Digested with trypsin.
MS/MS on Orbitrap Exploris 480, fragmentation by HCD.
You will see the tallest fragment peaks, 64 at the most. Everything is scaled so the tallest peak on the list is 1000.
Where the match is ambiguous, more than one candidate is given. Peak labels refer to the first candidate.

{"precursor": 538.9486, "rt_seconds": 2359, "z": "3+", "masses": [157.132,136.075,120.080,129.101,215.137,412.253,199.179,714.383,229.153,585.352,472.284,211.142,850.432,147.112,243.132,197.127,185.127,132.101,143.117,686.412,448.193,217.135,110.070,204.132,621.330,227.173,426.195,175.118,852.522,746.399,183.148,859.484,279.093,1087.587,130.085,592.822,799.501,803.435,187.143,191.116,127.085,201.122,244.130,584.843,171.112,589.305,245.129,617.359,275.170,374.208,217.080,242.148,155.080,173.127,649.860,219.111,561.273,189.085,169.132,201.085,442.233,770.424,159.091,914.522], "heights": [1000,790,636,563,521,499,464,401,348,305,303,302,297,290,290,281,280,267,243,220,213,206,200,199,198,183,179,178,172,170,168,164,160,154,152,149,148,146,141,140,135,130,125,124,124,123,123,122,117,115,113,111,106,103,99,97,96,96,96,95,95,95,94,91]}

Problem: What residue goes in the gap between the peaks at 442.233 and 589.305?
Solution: It works out to 147.072, which fits phenylalanine (F) (residue mass 147.068).

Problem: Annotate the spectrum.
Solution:
ion	m/z
imm(F)	120.080
y1-H2O	129.101
a2	215.137
y1	147.112
b2	243.132
imm(H)	110.070
y13^2	621.330
y11	1087.587
y1-NH3	130.085
y12^2	592.822
y7	803.435
y5	589.305
y4	442.233

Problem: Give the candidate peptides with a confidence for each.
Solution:
- ELMGPGGGLTIFHGTK (confident)